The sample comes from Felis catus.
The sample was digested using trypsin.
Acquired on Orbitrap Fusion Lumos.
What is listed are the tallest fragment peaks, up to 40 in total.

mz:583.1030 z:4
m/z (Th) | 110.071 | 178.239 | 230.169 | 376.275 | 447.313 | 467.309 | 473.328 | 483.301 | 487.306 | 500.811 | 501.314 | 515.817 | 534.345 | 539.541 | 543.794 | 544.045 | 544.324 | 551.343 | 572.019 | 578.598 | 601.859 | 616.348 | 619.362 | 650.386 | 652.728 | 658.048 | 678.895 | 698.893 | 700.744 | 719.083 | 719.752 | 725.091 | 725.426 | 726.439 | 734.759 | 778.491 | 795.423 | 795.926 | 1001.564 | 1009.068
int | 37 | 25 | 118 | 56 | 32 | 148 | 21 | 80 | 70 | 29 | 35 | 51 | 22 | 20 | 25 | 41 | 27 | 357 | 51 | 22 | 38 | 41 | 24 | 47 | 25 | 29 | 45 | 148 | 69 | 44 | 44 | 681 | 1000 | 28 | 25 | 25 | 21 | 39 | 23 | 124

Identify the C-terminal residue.
It is lysine (K).

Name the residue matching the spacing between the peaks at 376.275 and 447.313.
The spacing of 71.038 matches alanine (A), whose residue mass is 71.037.

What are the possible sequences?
{"(tmt)-GSLEK(tmt)GPPGDK(tmt)EAK(tmt)": "99%"}

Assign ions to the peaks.
698.89: b10(2+), 467.31: y4(2+), 230.17: tag ion, 487.31: b3, 376.28: y1, 515.82: b6(2+), 572.02: y10(3+), 650.39: y8(2+), 678.90: y9(2+), 616.35: b4, 601.86: y7(2+), 447.31: y2, 544.32: y6-H2O(2+), 652.73: y12(3+), 578.60: p-H2O(4+)

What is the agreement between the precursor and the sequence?
The computed m/z is 583.1029; the error is therefore +0.2 ppm.

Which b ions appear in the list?
b3, b4, b6 and b10.

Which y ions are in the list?
y1, y2, y4, y7, y8, y9, y10 and y12.

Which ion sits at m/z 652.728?
m/z 652.728 corresponds to y12(3+), i.e. the last 12 residues (LEKGPPGDKEAK), charge 3+.